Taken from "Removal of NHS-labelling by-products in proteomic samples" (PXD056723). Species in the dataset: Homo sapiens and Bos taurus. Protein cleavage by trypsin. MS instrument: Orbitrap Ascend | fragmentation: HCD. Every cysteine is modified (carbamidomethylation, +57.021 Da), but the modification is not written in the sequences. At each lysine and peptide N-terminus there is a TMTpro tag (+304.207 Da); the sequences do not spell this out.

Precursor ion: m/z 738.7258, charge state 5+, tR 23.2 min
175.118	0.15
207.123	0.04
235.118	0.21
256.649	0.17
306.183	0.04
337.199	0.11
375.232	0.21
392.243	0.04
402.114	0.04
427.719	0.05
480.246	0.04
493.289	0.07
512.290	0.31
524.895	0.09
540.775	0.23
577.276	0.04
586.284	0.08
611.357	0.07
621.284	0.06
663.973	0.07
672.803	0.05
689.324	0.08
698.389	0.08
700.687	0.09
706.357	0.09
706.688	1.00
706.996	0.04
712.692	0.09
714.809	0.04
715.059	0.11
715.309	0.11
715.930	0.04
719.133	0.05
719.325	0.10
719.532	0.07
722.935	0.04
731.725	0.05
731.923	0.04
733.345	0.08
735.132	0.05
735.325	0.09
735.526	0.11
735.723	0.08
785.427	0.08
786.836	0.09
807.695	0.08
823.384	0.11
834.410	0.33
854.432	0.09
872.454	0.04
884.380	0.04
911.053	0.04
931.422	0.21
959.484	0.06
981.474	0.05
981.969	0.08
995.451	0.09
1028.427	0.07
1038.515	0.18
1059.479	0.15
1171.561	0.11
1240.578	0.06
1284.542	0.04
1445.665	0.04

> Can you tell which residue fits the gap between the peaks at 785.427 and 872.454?
Observed difference: 87.027. Matching residue: serine (S). Residue mass: 87.032.

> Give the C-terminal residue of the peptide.
Arginine [R].

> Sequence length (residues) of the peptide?
It contains 30 residues.

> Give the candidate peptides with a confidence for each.
STPEDHRNSSTETDQQPHS[+79.9663]PDSSSSVHSIR
Confidence: high

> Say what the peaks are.
y1 175.118, internal-PH-CO 207.123, internal-PH 235.118, y4^2 256.649, y5^2 306.183, y3 375.232, b1 392.243, internal-PHS[+79.9663] 402.114, y9^2 480.246, b2 493.289, y4 512.290, y14^3 524.895, y11-H2O^2 577.276, y11^2 586.284, y5 611.357, b14^3 621.284, b15^3 663.973, y13-H3PO4^2 689.324, y6 698.389, p-H3PO4^5 719.133, p-H2O^5 735.132, p-NH3^5 735.325, p-NH3^5 iso1 735.526, p-NH3^5 iso2 735.723, y7 785.427, y14^2 786.836, b12^2 823.384, b5 834.410, y8 872.454, b21^3 911.053, b14^2 931.422, y9 959.484, b15^2 995.451, b16^2 1059.479, y11 1171.561, y12-H3PO4 1240.578